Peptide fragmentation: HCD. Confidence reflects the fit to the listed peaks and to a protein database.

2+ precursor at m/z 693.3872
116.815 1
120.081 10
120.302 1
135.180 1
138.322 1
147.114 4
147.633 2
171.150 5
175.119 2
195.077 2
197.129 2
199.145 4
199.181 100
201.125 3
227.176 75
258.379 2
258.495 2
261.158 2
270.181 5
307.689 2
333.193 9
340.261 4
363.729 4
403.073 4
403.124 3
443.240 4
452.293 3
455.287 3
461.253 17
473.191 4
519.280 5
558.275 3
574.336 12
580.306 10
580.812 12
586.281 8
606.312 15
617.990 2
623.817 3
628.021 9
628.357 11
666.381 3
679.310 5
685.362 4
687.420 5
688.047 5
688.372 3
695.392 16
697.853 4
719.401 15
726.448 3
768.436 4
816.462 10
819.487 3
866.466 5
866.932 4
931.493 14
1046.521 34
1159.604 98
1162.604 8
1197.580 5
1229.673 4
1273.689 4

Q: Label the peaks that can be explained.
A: 147.11 y1 | 333.19 y2 | 461.25 y3 | 574.34 y4 | 687.42 y5 | 816.46 y6 | 931.49 y7 | 1046.52 y8 | 1159.60 y9 | 580.31 y9++ | 227.18 b2 | 340.26 b3 | 455.29 b4 | 443.24 y3-H2O | 199.18 a2 | 473.19 internal-LDDE | 580.81 y9++ 13C

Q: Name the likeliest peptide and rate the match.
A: IILDDELIQWK (99%)